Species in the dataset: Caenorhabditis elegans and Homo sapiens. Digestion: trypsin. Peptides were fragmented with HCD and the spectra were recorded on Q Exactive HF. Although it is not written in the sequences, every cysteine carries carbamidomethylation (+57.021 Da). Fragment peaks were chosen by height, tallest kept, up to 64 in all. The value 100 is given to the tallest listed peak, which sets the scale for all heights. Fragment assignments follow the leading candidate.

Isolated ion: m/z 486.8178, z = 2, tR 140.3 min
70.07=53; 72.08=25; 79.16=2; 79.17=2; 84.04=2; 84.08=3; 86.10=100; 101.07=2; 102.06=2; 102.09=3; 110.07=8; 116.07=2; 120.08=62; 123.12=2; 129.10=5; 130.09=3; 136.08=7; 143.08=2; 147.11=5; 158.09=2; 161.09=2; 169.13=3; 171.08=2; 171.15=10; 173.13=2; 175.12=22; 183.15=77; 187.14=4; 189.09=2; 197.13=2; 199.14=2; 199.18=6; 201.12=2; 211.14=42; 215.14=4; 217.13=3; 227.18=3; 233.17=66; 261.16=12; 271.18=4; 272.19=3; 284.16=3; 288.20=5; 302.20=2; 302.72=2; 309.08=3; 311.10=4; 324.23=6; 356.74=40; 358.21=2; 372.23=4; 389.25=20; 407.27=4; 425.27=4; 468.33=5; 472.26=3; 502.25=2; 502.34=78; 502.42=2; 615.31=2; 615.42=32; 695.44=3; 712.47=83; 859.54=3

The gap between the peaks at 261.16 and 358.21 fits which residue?
The two peaks differ by 97.05; this matches proline (P), residue mass 97.05.

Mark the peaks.
70.07 -> Imm-P, 86.10 -> Imm-L/I, 120.08 -> Imm-F, 158.09 -> y1-NH3, 175.12 -> y1, 183.15 -> PI-CO internal, 187.14 -> IT-CO internal, 197.13 -> IT-H2O internal, 199.18 -> II-CO internal, 211.14 -> PI internal, 215.14 -> IT internal, 227.18 -> II internal, 233.17 -> a2, 261.16 -> b2, 271.18 -> y2-NH3, 288.20 -> y2, 324.23 -> PII internal, 356.74 -> y6++, 358.21 -> b3, 372.23 -> y3-NH3, 389.25 -> y3, 425.27 -> PIIT internal, 502.34 -> y4, 615.42 -> y5, 695.44 -> y6-NH3, 712.47 -> y6, 859.54 -> y7

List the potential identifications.
* IFPIITIR	99%

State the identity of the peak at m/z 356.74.
Peak m/z 356.74 -> y6++: the last 6 residues (PIITIR), charge 2+.

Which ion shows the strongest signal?
That's Imm-L/I at m/z 86.10, in other words the immonium ion of leucine or isoleucine.

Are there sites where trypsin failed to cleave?
No site was missed.

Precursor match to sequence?
+4.4 ppm, based on a calculated m/z of 486.8157.